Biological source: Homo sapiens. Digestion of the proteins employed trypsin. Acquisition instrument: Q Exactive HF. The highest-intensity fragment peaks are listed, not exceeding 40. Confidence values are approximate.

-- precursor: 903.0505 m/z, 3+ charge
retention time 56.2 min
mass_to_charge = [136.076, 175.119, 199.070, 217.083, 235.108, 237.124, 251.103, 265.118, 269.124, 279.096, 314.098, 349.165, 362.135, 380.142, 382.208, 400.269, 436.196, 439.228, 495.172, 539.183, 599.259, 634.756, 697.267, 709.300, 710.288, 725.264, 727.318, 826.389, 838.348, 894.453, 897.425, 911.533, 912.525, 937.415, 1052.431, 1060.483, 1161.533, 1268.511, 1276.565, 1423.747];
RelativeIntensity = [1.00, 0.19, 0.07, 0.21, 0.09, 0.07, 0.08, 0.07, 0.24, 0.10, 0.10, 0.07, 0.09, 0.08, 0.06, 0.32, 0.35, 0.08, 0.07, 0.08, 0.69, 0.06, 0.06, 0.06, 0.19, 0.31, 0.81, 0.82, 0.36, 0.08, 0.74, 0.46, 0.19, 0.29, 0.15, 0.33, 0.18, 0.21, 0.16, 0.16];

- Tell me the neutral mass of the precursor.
  Neutral mass = 3 × (m/z − 1.00728) = 2706.130 Da.

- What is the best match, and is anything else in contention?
  GNDDHWIVDTDYDTYAVQYSC[+71.0371]R
ID confidence: 0.90
Not ruled out: none in contention

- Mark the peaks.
    175.119 y1
  349.165 y2
  436.196 y3
  599.259 y4
  727.318 y5
  826.389 y6
  897.425 y7
  1060.483 y8
  1161.533 y9
  1276.565 y10
  539.183 b5
  725.264 b6
  838.348 b7
  937.415 b8
  1052.431 b9
  1268.511 b11
  634.756 b11++
  709.300 y5-H2O
  710.288 y5-NH3
  697.267 a6
  199.070 internal DT-H2O
  217.083 internal DT
  235.108 internal YA
  237.124 internal TY-CO
  251.103 internal YS
  265.118 internal TY
  279.096 internal DY
  362.135 internal TDY-H2O
  380.142 internal TDY
  495.172 internal DTDY
  136.076 imm Y

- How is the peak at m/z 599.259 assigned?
  The ion observed at m/z 599.259 is y4. It represents the last 4 residues (YSCR), charge 1+.